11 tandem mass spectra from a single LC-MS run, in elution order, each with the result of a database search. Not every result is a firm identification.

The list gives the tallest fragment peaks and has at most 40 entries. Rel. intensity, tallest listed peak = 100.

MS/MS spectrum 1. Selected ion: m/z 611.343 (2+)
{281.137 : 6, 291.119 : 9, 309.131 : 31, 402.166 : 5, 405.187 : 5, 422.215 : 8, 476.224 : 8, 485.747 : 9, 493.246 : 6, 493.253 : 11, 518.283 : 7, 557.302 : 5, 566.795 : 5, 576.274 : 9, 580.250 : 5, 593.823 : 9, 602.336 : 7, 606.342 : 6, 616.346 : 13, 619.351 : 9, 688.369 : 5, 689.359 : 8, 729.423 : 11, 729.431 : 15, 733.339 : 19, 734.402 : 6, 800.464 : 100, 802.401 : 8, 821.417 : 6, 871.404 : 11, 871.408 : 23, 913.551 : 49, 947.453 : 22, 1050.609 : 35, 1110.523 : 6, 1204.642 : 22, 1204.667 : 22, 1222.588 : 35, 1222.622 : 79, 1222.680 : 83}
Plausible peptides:
1. GNHIALVK(+27.99)EGR: 0.85
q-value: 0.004; Protein match: Virion protein (A0A6M4B745); Precursor neutral mass: 1220.671 Da
Ions assigned:
{281.137 : 6 = a3, 291.119 : 9 = b3-H2O, 309.131 : 31 = b3, 402.166 : 5 = ?, 405.187 : 5 = b4-NH3, 422.215 : 8 = b4, 476.224 : 8 = b5-NH3, 485.747 : 9 = ?, 493.246 : 6 = ?, 493.253 : 11 = b5, 518.283 : 7 = ?, 557.302 : 5 = ?, 566.795 : 5 = ?, 576.274 : 9 = ?, 580.250 : 5 = ?, 593.823 : 9 = ?, 602.336 : 7 = precursor-H2O++, 606.342 : 6 = b6, 616.346 : 13 = y5, 619.351 : 9 = ?, 688.369 : 5 = ?, 689.359 : 8 = ?, 729.423 : 11 = y6, 729.431 : 15 = ?, 733.339 : 19 = ?, 734.402 : 6 = ?, 800.464 : 100 = y7, 802.401 : 8 = ?, 821.417 : 6 = ?, 871.404 : 11 = ?, 871.408 : 23 = ?, 913.551 : 49 = y8, 947.453 : 22 = ?, 1050.609 : 35 = y9, 1110.523 : 6 = ?, 1204.642 : 22 = ?, 1204.667 : 22 = ?, 1222.588 : 35 = ?, 1222.622 : 79 = ?, 1222.680 : 83 = ?}

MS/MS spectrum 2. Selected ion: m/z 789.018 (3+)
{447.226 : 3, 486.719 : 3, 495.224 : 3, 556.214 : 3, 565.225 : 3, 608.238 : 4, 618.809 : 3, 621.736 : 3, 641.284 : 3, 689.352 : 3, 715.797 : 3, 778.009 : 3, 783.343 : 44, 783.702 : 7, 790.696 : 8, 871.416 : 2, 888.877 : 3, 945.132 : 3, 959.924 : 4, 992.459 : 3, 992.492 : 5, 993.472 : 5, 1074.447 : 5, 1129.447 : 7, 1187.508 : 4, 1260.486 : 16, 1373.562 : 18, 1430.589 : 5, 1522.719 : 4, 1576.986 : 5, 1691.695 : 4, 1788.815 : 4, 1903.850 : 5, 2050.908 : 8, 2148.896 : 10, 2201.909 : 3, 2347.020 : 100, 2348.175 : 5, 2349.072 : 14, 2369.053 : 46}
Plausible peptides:
1. EGQFDE(-18.01)H(+15.99)KC(+57.02)MLGFNNINDAK: 0.35
Precursor neutral mass: 2364.032 Da
Ions assigned:
{447.226 : 3 = y4, 486.719 : 3 = ?, 495.224 : 3 = ?, 556.214 : 3 = b9-H2O++, 565.225 : 3 = b9++, 608.238 : 4 = ?, 618.809 : 3 = y11++, 621.736 : 3 = b10-H2O++, 641.284 : 3 = ?, 689.352 : 3 = ?, 715.797 : 3 = b12++, 778.009 : 3 = ?, 783.343 : 44 = precursor-NH3+++, 783.702 : 7 = ?, 790.696 : 8 = ?, 871.416 : 2 = ?, 888.877 : 3 = ?, 945.132 : 3 = ?, 959.924 : 4 = b16++, 992.459 : 3 = ?, 992.492 : 5 = y9, 993.472 : 5 = ?, 1074.447 : 5 = b18++, 1129.447 : 7 = b9, 1187.508 : 4 = ?, 1260.486 : 16 = b10, 1373.562 : 18 = b11, 1430.589 : 5 = b12, 1522.719 : 4 = ?, 1576.986 : 5 = ?, 1691.695 : 4 = b14, 1788.815 : 4 = y15, 1903.850 : 5 = y16, 2050.908 : 8 = y17, 2148.896 : 10 = ?, 2201.909 : 3 = b19-NH3, 2347.020 : 100 = ?, 2348.175 : 5 = ?, 2349.072 : 14 = ?, 2369.053 : 46 = ?}

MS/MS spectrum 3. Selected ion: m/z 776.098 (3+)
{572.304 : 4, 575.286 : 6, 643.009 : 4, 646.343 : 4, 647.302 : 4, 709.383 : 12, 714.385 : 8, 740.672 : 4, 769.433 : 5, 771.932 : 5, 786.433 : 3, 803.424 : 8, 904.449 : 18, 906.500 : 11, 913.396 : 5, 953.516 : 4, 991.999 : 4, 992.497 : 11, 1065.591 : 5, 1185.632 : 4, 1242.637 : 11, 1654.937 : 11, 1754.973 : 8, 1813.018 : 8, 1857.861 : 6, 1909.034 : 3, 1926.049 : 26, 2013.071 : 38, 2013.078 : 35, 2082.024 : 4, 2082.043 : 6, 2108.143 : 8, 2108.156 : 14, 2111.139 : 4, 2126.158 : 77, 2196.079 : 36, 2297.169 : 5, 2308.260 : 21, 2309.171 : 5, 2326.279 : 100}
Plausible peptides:
1. TVLSNGTIIK(+57.02)GPAIDTIQNTGR: 0.90
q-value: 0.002; Protein match: Uncharacterized protein (A0A6M4B9V7); Precursor neutral mass: 2325.272 Da
Ions assigned:
{572.304 : 4 = b6, 575.286 : 6 = y5, 643.009 : 4 = ?, 646.343 : 4 = ?, 647.302 : 4 = ?, 709.383 : 12 = ?, 714.385 : 8 = y13++, 740.672 : 4 = ?, 769.433 : 5 = b15++, 771.932 : 5 = ?, 786.433 : 3 = b8, 803.424 : 8 = ?, 904.449 : 18 = y8, 906.500 : 11 = y17++, 913.396 : 5 = ?, 953.516 : 4 = ?, 991.999 : 4 = ?, 992.497 : 11 = ?, 1065.591 : 5 = ?, 1185.632 : 4 = y11, 1242.637 : 11 = y12, 1654.937 : 11 = ?, 1754.973 : 8 = y16, 1813.018 : 8 = ?, 1857.861 : 6 = ?, 1909.034 : 3 = y18-NH3, 1926.049 : 26 = y18, 2013.071 : 38 = y19, 2013.078 : 35 = ?, 2082.024 : 4 = ?, 2082.043 : 6 = ?, 2108.143 : 8 = y20-H2O, 2108.156 : 14 = ?, 2111.139 : 4 = ?, 2126.158 : 77 = y20, 2196.079 : 36 = ?, 2297.169 : 5 = ?, 2308.260 : 21 = ?, 2309.171 : 5 = ?, 2326.279 : 100 = precursor}

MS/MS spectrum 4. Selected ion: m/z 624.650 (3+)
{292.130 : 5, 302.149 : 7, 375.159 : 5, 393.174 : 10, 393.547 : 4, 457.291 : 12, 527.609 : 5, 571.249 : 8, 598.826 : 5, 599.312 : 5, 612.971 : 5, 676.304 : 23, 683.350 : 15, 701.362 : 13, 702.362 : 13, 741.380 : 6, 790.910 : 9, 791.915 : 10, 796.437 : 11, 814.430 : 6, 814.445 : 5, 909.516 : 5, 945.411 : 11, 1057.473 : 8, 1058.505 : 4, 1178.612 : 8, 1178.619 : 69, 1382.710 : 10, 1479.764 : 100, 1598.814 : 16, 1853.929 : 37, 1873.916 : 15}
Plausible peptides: not identified
Precursor neutral mass: 1870.928 Da

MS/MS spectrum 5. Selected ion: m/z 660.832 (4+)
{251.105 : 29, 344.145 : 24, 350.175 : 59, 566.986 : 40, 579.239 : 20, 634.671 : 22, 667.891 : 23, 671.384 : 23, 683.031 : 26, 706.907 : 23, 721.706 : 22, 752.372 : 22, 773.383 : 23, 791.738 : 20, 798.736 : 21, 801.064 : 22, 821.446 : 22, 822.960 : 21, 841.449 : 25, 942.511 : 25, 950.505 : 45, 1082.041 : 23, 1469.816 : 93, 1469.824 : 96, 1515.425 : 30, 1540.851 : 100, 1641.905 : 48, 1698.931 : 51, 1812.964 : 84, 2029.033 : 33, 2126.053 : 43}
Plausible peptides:
1. SYVEDFSNGTAGALC(+57.02)K(+57.02)RPWAVVR: 0.65
Precursor neutral mass: 2639.299 Da
Ions assigned:
{251.105 : 29 = b2, 344.145 : 24 = int VED, 350.175 : 59 = b3, 566.986 : 40 = y15+++, 579.239 : 20 = ?, 634.671 : 22 = ?, 667.891 : 23 = ?, 671.384 : 23 = y10++, 683.031 : 26 = y18+++, 706.907 : 23 = y11++, 721.706 : 22 = ?, 752.372 : 22 = ?, 773.383 : 23 = ?, 791.738 : 20 = ?, 798.736 : 21 = ?, 801.064 : 22 = ?, 821.446 : 22 = y14++, 822.960 : 21 = ?, 841.449 : 25 = y15-NH3++, 942.511 : 25 = ?, 950.505 : 45 = y17++, 1082.041 : 23 = ?, 1469.816 : 93 = y12, 1469.824 : 96 = ?, 1515.425 : 30 = ?, 1540.851 : 100 = y13, 1641.905 : 48 = y14, 1698.931 : 51 = y15, 1812.964 : 84 = y16, 2029.033 : 33 = y18-H2O, 2126.053 : 43 = ?}

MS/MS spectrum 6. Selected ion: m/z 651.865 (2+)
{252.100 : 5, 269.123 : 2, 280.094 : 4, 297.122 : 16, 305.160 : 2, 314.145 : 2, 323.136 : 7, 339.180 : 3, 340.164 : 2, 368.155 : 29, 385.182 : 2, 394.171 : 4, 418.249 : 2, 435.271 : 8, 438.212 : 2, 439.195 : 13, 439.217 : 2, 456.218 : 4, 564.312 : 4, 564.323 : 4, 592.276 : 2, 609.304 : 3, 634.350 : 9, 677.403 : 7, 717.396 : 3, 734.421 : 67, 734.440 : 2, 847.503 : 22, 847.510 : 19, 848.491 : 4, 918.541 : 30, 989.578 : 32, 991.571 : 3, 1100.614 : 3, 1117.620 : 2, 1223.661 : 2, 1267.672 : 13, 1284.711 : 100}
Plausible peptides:
1. (+57.02)-QQAAIGLEIFR: 0.50
Precursor neutral mass: 1301.715 Da
Ions assigned:
{252.100 : 5 = ?, 269.123 : 2 = ?, 280.094 : 4 = ?, 297.122 : 16 = b2-NH3, 305.160 : 2 = y2-NH3, 314.145 : 2 = b2, 323.136 : 7 = ?, 339.180 : 3 = ?, 340.164 : 2 = ?, 368.155 : 29 = b3-NH3, 385.182 : 2 = b3, 394.171 : 4 = ?, 418.249 : 2 = y3-NH3, 435.271 : 8 = y3, 438.212 : 2 = b4-H2O, 439.195 : 13 = b4-NH3, 439.217 : 2 = ?, 456.218 : 4 = b4, 564.312 : 4 = y4, 564.323 : 4 = ?, 592.276 : 2 = ?, 609.304 : 3 = b6-NH3, 634.350 : 9 = ?, 677.403 : 7 = y5, 717.396 : 3 = y6-NH3, 734.421 : 67 = y6, 734.440 : 2 = ?, 847.503 : 22 = y7, 847.510 : 19 = ?, 848.491 : 4 = ?, 918.541 : 30 = y8, 989.578 : 32 = y9, 991.571 : 3 = ?, 1100.614 : 3 = y10-NH3, 1117.620 : 2 = ?, 1223.661 : 2 = ?, 1267.672 : 13 = ?, 1284.711 : 100 = ?}

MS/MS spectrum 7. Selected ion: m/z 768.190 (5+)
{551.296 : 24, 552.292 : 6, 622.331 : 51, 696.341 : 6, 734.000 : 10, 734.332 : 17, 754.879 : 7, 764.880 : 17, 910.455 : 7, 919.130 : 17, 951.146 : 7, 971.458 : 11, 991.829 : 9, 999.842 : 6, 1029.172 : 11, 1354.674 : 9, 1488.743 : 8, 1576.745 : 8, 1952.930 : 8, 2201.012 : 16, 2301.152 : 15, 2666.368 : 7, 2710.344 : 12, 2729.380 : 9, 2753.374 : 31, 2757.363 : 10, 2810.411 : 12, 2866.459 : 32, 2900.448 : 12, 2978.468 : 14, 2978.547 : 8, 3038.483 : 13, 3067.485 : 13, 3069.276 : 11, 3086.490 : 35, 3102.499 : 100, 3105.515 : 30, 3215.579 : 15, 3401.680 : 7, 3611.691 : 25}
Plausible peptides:
1. QHVETTFQISSLHW(+15.99)QNPEITHVVTASDIANYVR: 0.30
Precursor neutral mass: 3835.914 Da
Ions assigned:
{551.296 : 24 = y4, 552.292 : 6 = ?, 622.331 : 51 = y5, 696.341 : 6 = b6, 734.000 : 10 = ?, 734.332 : 17 = ?, 754.879 : 7 = b13++, 764.880 : 17 = ?, 910.455 : 7 = ?, 919.130 : 17 = ?, 951.146 : 7 = ?, 971.458 : 11 = b8, 991.829 : 9 = ?, 999.842 : 6 = ?, 1029.172 : 11 = ?, 1354.674 : 9 = b12-NH3, 1488.743 : 8 = y26-H2O++, 1576.745 : 8 = ?, 1952.930 : 8 = b16, 2201.012 : 16 = ?, 2301.152 : 15 = ?, 2666.368 : 7 = y23, 2710.344 : 12 = b23-H2O, 2729.380 : 9 = ?, 2753.374 : 31 = y24, 2757.363 : 10 = ?, 2810.411 : 12 = ?, 2866.459 : 32 = y25, 2900.448 : 12 = b25, 2978.468 : 14 = ?, 2978.547 : 8 = ?, 3038.483 : 13 = ?, 3067.485 : 13 = ?, 3069.276 : 11 = ?, 3086.490 : 35 = ?, 3102.499 : 100 = b27, 3105.515 : 30 = ?, 3215.579 : 15 = b28, 3401.680 : 7 = ?, 3611.691 : 25 = ?}

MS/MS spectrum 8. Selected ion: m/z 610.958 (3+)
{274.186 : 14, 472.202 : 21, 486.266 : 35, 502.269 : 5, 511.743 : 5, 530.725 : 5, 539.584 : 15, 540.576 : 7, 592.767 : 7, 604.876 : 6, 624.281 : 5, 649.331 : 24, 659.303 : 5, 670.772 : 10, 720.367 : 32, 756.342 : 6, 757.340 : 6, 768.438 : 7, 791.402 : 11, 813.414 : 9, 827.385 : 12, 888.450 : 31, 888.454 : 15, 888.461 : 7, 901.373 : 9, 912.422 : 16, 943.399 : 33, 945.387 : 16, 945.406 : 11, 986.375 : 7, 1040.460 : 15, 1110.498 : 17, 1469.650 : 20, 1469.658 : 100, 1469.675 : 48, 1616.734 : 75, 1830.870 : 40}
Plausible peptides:
1. TLFPEFADPAAYPDVR and a sodium ion in place of a proton (+21.982 Da), position not fixed by the fragments: 0.90
Protein match: Uncharacterized protein (A0A6M4BD11); Precursor neutral mass: 1829.852 Da
Ions assigned:
{274.186 : 14 = y2, 472.202 : 21 = ?, 486.266 : 35 = y4, 502.269 : 5 = ?, 511.743 : 5 = ?, 530.725 : 5 = ?, 539.584 : 15 = y14+++, 540.576 : 7 = ?, 592.767 : 7 = ?, 604.876 : 6 = ?, 624.281 : 5 = ?, 649.331 : 24 = y5, 659.303 : 5 = ?, 670.772 : 10 = ?, 720.367 : 32 = y6, 756.342 : 6 = ?, 757.340 : 6 = b6, 768.438 : 7 = ?, 791.402 : 11 = y7, 813.414 : 9 = ?, 827.385 : 12 = ?, 888.450 : 31 = ?, 888.454 : 15 = y8, 888.461 : 7 = ?, 901.373 : 9 = ?, 912.422 : 16 = ?, 943.399 : 33 = b8, 945.387 : 16 = ?, 945.406 : 11 = ?, 986.375 : 7 = ?, 1040.460 : 15 = b9, 1110.498 : 17 = ?, 1469.650 : 20 = ?, 1469.658 : 100 = ?, 1469.675 : 48 = y13, 1616.734 : 75 = y14, 1830.870 : 40 = precursor}

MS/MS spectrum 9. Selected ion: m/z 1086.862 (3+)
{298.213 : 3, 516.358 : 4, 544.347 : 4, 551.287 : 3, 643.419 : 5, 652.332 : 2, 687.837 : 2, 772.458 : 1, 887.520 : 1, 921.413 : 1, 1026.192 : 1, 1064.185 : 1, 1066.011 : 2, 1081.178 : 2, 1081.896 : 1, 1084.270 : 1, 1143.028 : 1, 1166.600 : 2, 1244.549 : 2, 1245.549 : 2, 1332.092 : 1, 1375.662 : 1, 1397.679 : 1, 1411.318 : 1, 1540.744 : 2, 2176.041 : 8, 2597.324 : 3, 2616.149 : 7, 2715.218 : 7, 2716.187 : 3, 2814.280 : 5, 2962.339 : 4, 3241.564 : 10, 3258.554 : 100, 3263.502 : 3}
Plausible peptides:
1. IALFVVESDDPDYYEKPFNPD(-18.01)GITPGSYK: 0.20
2. IALFVVESDD(-18.01)PDYYEKPFNPDGITPGSYK: 0.05
3. IALFVVESDDPD(-18.01)YYEKPFNPDGITPGSYK: 0.05
The doubt is over which residue is modified.
Precursor neutral mass: 3257.564 Da
Ions assigned (top candidate):
{298.213 : 3 = b3, 516.358 : 4 = a5, 544.347 : 4 = b5, 551.287 : 3 = y5, 643.419 : 5 = b6, 652.332 : 2 = y6, 687.837 : 2 = y13++, 772.458 : 1 = b7, 887.520 : 1 = ?, 921.413 : 1 = ?, 1026.192 : 1 = ?, 1064.185 : 1 = ?, 1066.011 : 2 = ?, 1081.178 : 2 = precursor-NH3+++, 1081.896 : 1 = ?, 1084.270 : 1 = ?, 1143.028 : 1 = y20++, 1166.600 : 2 = ?, 1244.549 : 2 = ?, 1245.549 : 2 = ?, 1332.092 : 1 = ?, 1375.662 : 1 = ?, 1397.679 : 1 = ?, 1411.318 : 1 = ?, 1540.744 : 2 = ?, 2176.041 : 8 = ?, 2597.324 : 3 = ?, 2616.149 : 7 = y23, 2715.218 : 7 = y24, 2716.187 : 3 = ?, 2814.280 : 5 = y25, 2962.339 : 4 = ?, 3241.564 : 10 = ?, 3258.554 : 100 = precursor, 3263.502 : 3 = ?}

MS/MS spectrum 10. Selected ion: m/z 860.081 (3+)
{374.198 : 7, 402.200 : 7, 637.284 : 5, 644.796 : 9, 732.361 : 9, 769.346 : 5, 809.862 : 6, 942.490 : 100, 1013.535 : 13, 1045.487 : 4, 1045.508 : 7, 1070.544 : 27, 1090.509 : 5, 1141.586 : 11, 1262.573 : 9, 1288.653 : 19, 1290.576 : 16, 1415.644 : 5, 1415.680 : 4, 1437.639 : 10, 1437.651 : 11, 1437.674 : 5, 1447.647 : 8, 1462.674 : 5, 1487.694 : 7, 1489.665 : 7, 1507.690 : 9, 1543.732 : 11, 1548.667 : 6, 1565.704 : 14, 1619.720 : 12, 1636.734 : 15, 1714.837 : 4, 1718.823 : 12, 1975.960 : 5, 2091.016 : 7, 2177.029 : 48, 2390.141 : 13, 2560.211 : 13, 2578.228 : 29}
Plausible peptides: unassigned
Precursor neutral mass: 2577.221 Da

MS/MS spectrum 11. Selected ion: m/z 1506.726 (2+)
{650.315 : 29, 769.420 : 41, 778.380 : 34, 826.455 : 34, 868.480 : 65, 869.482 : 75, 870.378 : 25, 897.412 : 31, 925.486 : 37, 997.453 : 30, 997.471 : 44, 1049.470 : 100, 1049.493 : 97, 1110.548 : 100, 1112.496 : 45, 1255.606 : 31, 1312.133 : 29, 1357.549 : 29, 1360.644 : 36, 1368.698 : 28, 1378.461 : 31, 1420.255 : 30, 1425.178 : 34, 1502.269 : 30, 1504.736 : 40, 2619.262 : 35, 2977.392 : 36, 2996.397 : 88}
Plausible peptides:
1. GLALAEDVVGSAGDLFDYAVN(+0.98)GVQNAADLF: 0.90
Protein match: Uncharacterized protein (A0A6M4B796); Precursor neutral mass: 3011.437 Da
Ions assigned:
{650.315 : 29 = y6, 769.420 : 41 = b8, 778.380 : 34 = y7, 826.455 : 34 = ?, 868.480 : 65 = b9, 869.482 : 75 = ?, 870.378 : 25 = ?, 897.412 : 31 = ?, 925.486 : 37 = b10, 997.453 : 30 = ?, 997.471 : 44 = ?, 1049.470 : 100 = ?, 1049.493 : 97 = y10, 1110.548 : 100 = ?, 1112.496 : 45 = ?, 1255.606 : 31 = b14, 1312.133 : 29 = ?, 1357.549 : 29 = ?, 1360.644 : 36 = ?, 1368.698 : 28 = b15, 1378.461 : 31 = ?, 1420.255 : 30 = ?, 1425.178 : 34 = ?, 1502.269 : 30 = ?, 1504.736 : 40 = ?, 2619.262 : 35 = b27, 2977.392 : 36 = ?, 2996.397 : 88 = ?}

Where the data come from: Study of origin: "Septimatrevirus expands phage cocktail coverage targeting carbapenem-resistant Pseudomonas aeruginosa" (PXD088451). Digestion of the proteins employed trypsin. Data acquired on timsTOF HT.